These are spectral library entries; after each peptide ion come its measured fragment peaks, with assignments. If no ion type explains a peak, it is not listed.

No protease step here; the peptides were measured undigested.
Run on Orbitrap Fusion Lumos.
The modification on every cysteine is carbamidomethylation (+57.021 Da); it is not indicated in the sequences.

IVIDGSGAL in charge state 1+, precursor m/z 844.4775
mz 132.101 intensity 72 <y1>
mz 184.071 intensity 70 <internal-GSG-H2O>
mz 185.164 intensity 749 <a2>
mz 202.081 intensity 40 <internal-GSG>
mz 203.138 intensity 82 <y2>
mz 213.159 intensity 999 <b2>
mz 216.097 intensity 102 <internal-SGA>
mz 242.076 intensity 66 <internal-DGS-H2O>
mz 242.149 intensity 58 <y3-H2O>
mz 260.087 intensity 96 <internal-DGS>
mz 260.159 intensity 76 <y3>
mz 273.118 intensity 210 <internal-GSGA>
mz 286.138 intensity 295 <internal-IDG>
mz 317.107 intensity 170 <internal-DGSG>
mz 326.243 intensity 74 <b3>
mz 328.185 intensity 123 <internal-VID>
mz 347.190 intensity 62 <y4>
mz 373.169 intensity 156 <internal-IDGS>
mz 404.211 intensity 33 <y5>
mz 441.269 intensity 95 <b4>
mz 501.227 intensity 322 <y6-H2O>
mz 519.238 intensity 93 <y6>
mz 614.311 intensity 73 <y7-H2O>
mz 624.333 intensity 56 <b7-H2O>
mz 632.324 intensity 83 <y7>
mz 642.341 intensity 39 <b7>
mz 713.380 intensity 42 <b8>
Estimated confidence: secure